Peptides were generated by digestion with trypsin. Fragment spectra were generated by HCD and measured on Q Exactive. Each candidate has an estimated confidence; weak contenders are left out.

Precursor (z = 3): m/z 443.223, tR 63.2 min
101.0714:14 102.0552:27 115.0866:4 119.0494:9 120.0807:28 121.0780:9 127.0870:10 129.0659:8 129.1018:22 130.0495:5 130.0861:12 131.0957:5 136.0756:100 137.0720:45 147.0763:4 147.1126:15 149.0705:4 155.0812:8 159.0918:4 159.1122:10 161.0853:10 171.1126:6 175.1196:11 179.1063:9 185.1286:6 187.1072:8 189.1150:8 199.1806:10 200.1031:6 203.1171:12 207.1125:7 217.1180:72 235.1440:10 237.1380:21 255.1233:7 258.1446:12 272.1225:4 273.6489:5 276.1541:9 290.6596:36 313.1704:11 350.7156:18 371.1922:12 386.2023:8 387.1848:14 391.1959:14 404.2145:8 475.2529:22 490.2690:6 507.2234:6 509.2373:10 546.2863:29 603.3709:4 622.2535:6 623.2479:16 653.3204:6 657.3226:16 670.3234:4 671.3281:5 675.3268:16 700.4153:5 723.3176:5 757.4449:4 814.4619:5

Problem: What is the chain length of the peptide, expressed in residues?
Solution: Residue count: 11.

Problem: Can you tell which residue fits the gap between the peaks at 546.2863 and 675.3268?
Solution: The distance between the peaks is 129.0405, which fits the residue mass of glutamate (E), 129.0426.

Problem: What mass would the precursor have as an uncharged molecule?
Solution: It is 1326.647 Da, since (m/z − 1.00728) × 3 gives that value.

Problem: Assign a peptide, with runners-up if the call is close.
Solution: FKDVYEAAQEK 99%

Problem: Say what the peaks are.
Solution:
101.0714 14 Imm-Q
102.0552 27 Imm-E
115.0866 4 n/a
119.0494 9 n/a
120.0807 28 Imm-F
121.0780 9 n/a
127.0870 10 n/a
129.0659 8 n/a
129.1018 22 y1-H2O
130.0495 5 n/a
130.0861 12 y1-NH3
131.0957 5 n/a
136.0756 100 Imm-Y
137.0720 45 n/a
147.0763 4 n/a
147.1126 15 y1
149.0705 4 n/a
155.0812 8 n/a
159.0918 4 n/a
159.1122 10 n/a
161.0853 10 n/a
171.1126 6 n/a
175.1196 11 n/a
179.1063 9 n/a
185.1286 6 n/a
187.1072 8 n/a
189.1150 8 n/a
199.1806 10 n/a
200.1031 6 n/a
203.1171 12 n/a
207.1125 7 n/a
217.1180 72 n/a
235.1440 10 n/a
237.1380 21 n/a
255.1233 7 n/a
258.1446 12 y2-H2O
272.1225 4 internal-EAA
273.6489 5 y5 2+
276.1541 9 y2
290.6596 36 n/a
313.1704 11 n/a
350.7156 18 n/a
371.1922 12 n/a
386.2023 8 y3-H2O
387.1848 14 y3-NH3
391.1959 14 b3
404.2145 8 y3
475.2529 22 y4
490.2690 6 b4
507.2234 6 n/a
509.2373 10 n/a
546.2863 29 y5
603.3709 4 n/a
622.2535 6 n/a
623.2479 16 n/a
653.3204 6 b5
657.3226 16 y6-H2O
670.3234 4 n/a
671.3281 5 n/a
675.3268 16 y6
700.4153 5 n/a
723.3176 5 n/a
757.4449 4 n/a
814.4619 5 n/a

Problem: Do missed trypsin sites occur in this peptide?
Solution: 1: after K2.

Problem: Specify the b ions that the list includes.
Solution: b3, b4 and b5.

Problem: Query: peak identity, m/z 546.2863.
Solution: At m/z 546.2863 the ion is y5, which denotes the last 5 residues (AAQEK), charge 1+.